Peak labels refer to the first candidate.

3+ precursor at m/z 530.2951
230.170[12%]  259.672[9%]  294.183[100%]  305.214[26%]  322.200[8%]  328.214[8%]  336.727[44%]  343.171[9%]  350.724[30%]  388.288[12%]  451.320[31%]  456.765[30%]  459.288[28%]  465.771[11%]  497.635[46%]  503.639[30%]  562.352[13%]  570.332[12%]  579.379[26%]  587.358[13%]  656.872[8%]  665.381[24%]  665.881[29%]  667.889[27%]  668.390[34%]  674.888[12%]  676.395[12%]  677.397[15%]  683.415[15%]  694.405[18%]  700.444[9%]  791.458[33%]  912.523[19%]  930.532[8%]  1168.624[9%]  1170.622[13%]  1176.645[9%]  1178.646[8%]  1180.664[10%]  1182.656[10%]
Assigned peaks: 451.320 = y1, 579.379 = y2, 694.405 = y3, 791.458 = y4, 259.672 = b2 2+, 343.171 = b3 2+, 562.352 = y2-NH3, 676.395 = y3-H2O, 587.358 = b3-H3PO4, 294.183 = b3-H3PO4 2+, 700.444 = b4-H3PO4, 350.724 = b4-H3PO4 2+, 912.523 = b6-H3PO4, 456.765 = b6-H3PO4 2+, 497.635 = parent-H3PO4 3+, 305.214 = cleaved tag
Suggested sequence: [TMTpro]-RGS[Phospho]LPDQK[TMTpro]
Confidence: 99%
Formula: C53[13C]14H116N15[15N]4O22P | Monoisotopic mass: 1587.8631 Da | Cleavages seen: 6 of 7 | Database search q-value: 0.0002 | Protein match: F-box only protein 42 (FBXO42, Q6P3S6) | Organism: Homo sapiens | Neutral mass: 1587.863 Da | Order taken from the database: R1-G2

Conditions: Species sampled: Homo sapiens. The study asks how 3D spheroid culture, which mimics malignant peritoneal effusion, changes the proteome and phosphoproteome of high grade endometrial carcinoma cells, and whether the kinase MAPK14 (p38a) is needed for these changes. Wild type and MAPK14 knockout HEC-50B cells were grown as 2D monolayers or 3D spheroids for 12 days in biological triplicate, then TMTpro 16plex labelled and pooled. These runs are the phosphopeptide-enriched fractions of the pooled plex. Sample conditions: strain: HEC-50B; material: cells; time: 12 days culture; extract: phosphopeptides (Fe-NTA enrichment); mixed conditions: wild type and MAPK14 knockout, 2D monolayer and 3D spheroid; fraction: 4. The proteins had been digested by trypsin. Peptides were fragmented with HCD and the spectra were recorded on Orbitrap Exploris 480.